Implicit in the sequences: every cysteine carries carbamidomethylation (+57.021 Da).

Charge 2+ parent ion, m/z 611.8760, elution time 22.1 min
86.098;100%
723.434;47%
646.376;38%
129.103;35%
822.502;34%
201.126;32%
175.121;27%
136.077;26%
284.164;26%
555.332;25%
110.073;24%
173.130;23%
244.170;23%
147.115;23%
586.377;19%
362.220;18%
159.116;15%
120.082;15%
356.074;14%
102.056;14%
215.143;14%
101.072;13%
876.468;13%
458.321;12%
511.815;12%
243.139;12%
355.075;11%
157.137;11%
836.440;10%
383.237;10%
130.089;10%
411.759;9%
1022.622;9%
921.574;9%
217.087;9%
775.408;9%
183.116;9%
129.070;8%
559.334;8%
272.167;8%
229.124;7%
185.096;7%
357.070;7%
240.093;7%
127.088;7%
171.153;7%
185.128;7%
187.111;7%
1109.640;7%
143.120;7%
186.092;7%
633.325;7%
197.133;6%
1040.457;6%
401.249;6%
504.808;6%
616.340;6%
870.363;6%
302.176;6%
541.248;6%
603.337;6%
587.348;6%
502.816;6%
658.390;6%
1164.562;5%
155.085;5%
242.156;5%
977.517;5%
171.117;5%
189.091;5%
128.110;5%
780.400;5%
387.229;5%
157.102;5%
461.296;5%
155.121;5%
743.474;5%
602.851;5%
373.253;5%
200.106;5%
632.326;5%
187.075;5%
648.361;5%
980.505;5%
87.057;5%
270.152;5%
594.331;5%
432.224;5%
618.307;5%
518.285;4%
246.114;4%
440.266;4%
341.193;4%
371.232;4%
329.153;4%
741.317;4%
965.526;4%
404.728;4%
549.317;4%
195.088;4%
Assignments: {"immonium L/I": 86.10, "y6": 723.43, "y7": 822.50, "b2": 201.13, "y1": 175.12, "b3-H2O": 284.16, "y10^2+": 555.33, "immonium H": 110.07, "a2": 173.13, "y5": 586.38, "y6^2+": 362.22, "immonium Q": 101.07, "y4": 458.32, "y9^2+": 511.82, "b4-H2O": 383.24, "y7^2+": 411.76, "y9": 1022.62, "y8": 921.57, "b2-H2O": 183.12, "b4": 401.25, "b3": 302.18, "y9-H2O^2+": 502.82, "int. STVV": 387.23, "y8^2+": 461.30}
Peptide: ISTVVHQGLIR, probability 99%
Formula: C54H95N17O15; Calculated monoisotopic mass: 1221.7194 Da; Precursor error: +14.8 ppm; Precursor neutral mass: 1221.737 Da; Peptide ends: one end was not made by the enzyme

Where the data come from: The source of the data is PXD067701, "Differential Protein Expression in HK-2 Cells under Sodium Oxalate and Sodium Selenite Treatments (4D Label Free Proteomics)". Taxonomy: Homo sapiens. Recorded for this sample: strain: HK-2; material: cells; treatment: sodium oxalate. Digestion of the proteins employed trypsin. Instrument: Q Exactive; fragmentation: HCD.